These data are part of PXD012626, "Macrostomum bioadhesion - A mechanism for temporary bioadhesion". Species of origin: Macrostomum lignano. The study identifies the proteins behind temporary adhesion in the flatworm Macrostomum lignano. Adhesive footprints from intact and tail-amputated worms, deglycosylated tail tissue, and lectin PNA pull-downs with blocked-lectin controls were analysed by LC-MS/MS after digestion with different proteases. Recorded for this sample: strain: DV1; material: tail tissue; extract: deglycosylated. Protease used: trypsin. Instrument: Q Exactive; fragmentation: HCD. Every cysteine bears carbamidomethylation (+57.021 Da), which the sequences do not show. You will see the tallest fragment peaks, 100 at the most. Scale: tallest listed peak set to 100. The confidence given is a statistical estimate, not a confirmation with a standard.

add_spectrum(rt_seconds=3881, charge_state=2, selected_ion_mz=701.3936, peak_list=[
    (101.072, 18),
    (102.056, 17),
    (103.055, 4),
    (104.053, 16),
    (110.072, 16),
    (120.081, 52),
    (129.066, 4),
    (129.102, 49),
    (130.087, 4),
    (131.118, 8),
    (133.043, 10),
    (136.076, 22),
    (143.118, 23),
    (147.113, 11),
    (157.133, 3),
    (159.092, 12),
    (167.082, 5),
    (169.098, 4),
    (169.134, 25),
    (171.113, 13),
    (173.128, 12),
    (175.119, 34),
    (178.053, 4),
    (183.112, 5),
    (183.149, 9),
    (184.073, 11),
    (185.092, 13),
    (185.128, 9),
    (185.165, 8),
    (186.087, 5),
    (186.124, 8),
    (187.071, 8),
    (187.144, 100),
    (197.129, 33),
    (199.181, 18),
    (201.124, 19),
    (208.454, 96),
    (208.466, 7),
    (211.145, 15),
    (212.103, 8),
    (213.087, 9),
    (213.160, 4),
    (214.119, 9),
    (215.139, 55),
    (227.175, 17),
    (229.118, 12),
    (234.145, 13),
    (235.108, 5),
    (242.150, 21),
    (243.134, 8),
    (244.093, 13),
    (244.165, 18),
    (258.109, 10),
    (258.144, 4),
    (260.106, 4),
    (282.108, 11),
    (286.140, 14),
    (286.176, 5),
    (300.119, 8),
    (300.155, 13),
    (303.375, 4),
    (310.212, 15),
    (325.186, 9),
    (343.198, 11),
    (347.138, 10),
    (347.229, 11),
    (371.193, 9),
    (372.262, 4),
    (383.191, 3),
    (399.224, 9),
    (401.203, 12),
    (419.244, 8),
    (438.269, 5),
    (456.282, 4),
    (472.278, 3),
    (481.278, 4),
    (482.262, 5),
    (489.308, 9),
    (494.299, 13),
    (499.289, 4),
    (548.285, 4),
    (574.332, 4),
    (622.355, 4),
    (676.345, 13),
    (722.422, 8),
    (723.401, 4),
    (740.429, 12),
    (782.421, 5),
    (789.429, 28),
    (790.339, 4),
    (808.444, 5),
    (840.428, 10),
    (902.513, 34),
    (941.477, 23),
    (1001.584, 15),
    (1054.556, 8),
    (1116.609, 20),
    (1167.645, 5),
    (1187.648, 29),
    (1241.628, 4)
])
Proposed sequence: TLADVIIQEMIR (prob. 0.50); else TLADVLIQEMIR (prob. 0.50)
Matched peaks, assuming the first: y1 (175.12); y3 (419.24); y4 (548.29); y5 (676.35); y6 (789.43); y7 (902.51); y8 (1001.58); y9 (1116.61); y10 (1187.65); b2 (215.14); b3 (286.18); b4 (401.20); b2-18 (197.13); b4-18 (383.19); b5-18 (482.26); a2 (187.14); int(ADV) (286.14); int(LAD) (300.16); int(IQE) (371.19); int(LADV) (399.22); immonium Q (101.07); immonium E (102.06); immonium M (104.05)